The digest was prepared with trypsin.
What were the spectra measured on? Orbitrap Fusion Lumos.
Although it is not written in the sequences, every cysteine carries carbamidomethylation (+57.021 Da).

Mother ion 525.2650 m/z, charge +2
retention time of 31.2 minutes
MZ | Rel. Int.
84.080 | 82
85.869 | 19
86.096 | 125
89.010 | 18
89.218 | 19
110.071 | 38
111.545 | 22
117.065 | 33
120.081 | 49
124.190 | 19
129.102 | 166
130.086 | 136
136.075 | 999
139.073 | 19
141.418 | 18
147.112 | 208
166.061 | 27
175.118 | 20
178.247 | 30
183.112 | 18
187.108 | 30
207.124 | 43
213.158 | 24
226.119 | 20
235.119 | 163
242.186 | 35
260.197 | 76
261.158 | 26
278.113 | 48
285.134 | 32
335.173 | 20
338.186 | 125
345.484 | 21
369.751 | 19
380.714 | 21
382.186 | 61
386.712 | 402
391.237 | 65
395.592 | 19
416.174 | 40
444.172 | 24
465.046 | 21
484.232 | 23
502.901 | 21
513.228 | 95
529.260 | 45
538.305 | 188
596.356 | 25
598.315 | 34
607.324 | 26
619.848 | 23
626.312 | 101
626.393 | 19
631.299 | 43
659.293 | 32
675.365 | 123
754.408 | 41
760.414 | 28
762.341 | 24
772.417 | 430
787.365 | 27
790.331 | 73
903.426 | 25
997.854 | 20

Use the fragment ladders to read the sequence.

The 2+ precursor at m/z 525.2650 corresponds to a neutral mass of 1048.515 Da.

y-ion series, C-terminus onward, starting at 19.018 (water plus a proton):
y1 147.112: +128.094 = K
y2 260.197: +113.085 = L/I
y3 391.237: +131.040 = M
y4 538.305: +147.068 = F
y5 675.365: +137.060 = H
y6 772.417: +97.052 = P
Step from the final y ion to the whole peptide (MH+): 277.11 = a mass that would fit N + Y

b ladder, read from the N-terminal end, beginning with a proton (1.007):
b 278.113: +277.106 = a mass that would fit N + Y
b 659.293: +381.180 = a stretch of undetermined residues
b 790.331: +131.038 = M
From: last b ion; to: whole peptide (MH+ - H2O); difference: 241.18 = a mass that would fit K + L/I

These singly charged ions give only part of the sequence: {277.106}PHFMLK. L stands for leucine or isoleucine, which have the same mass.

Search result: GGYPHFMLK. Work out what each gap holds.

277.106: GGY, 277.106 by calculation
The whole peptide comes to 1048.516 Da, against 1048.515 measured.

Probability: 0.99
Ion assignments:
* 84.080 = immonium K-NH3
* 86.096 = immonium L/I
* 110.071 = immonium H
* 120.081 = immonium F
* 129.102 = y1-H2O+
* 130.086 = y1-NH3+
* 136.075 = immonium Y
* 147.112 = y1+
* 207.124 = internal PH-CO
* 235.119 = internal PH
* 242.186 = y2-H2O+
* 260.197 = y2+
* 278.113 = b3+
* 285.134 = internal HF
* 338.186 = y5++
* 382.186 = internal PHF
* 386.712 = y6++
* 391.237 = y3+
* 416.174 = internal HFM
* 513.228 = internal PHFM
* 529.260 = internal HFML
* 538.305 = y4+
* 626.312 = internal PHFML
* 631.299 = a6+
* 659.293 = b6+
* 675.365 = y5+
* 762.341 = a7+
* 772.417 = y6+
* 790.331 = b7+